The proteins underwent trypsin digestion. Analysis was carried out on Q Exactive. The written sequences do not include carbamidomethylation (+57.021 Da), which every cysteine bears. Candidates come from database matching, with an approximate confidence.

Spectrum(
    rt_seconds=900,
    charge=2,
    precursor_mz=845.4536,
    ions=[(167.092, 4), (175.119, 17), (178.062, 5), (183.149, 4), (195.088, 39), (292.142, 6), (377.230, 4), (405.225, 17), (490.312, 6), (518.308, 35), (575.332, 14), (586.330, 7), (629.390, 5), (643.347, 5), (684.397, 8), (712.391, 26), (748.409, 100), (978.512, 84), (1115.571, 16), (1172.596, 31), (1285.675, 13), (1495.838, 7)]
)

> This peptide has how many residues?
The peptide has 16 residues.

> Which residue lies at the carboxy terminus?
Arginine, written R.

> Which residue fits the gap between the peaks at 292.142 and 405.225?
Taking the difference yields 113.083, in agreement with leucine or isoleucine (L/I), residue mass 113.084.

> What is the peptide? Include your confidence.
GHPLLGHPHASPSQVR
Estimated confidence: very high, 99%
Alternatives: none close

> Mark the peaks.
{"a2": 167.092, "y1": 175.119, "b2": 195.088, "b3": 292.142, "a4": 377.230, "b4": 405.225, "a5": 490.312, "b5": 518.308, "b6": 575.332, "y5": 586.330, "y12++": 643.347, "a7": 684.397, "b7": 712.391, "y14++": 748.409, "y9": 978.512, "y10": 1115.571, "y11": 1172.596, "y12": 1285.675, "y14": 1495.838}

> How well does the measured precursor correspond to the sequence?
Compared with the calculated m/z (845.4502), the error amounts to +4.0 ppm.

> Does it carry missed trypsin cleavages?
Missed cleavages: none.

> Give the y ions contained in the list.
y1, y5, y9, y10, y11, y12 and y14.

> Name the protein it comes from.
Polyketide synthase (MXAN_4292, Q1D4F6), residues 934 to 949.